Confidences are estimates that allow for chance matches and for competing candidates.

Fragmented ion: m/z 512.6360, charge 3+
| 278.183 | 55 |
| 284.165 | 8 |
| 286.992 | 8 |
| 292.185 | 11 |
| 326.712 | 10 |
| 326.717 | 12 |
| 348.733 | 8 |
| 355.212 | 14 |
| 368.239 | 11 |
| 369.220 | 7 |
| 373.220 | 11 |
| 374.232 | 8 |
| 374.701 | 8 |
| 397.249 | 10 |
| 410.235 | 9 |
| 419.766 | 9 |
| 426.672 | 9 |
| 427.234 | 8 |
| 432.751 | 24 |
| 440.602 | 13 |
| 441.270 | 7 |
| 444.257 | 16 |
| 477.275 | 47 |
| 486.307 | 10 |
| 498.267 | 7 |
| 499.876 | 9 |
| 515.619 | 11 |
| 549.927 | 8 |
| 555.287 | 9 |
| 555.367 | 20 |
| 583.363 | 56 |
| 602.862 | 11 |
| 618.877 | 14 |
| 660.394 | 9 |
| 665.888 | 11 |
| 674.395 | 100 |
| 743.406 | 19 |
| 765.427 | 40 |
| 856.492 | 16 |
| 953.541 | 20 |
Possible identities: {"PKFPIPISKGGPQVA": 0.90}
Modified residues: none; Chemical formula: C73H118N18O18; Calculated monoisotopic mass: 1534.8871 Da; Intensity explained: 50%; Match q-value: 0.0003; From protein: Amine oxidase (Aoc1l3, Q6WIZ7); Taxon: Mus musculus; Order not shown by the fragments: P1-F3, P4-I5, S8-Q13, V14-A15
Fragment ions: 674.395 -> b13^2 | 583.363 -> b5 | 477.275 -> y10^2 | 555.367 -> a5 | 953.541 -> y10 | 743.406 -> y8 | 856.492 -> y9 | 355.212 -> b3-H2O | 373.220 -> b3 | 292.185 -> b5^2 | 665.888 -> b13-NH3^2 | 486.307 -> internal KFPI | 397.249 -> b7^2

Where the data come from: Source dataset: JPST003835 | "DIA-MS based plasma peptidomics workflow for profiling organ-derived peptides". The analysed material came from Mus musculus. Sample conditions: material: muscle; extract: endogenous peptide extract. The peptides were analyzed without enzymatic digestion. The spectra were recorded on timsTOF HT.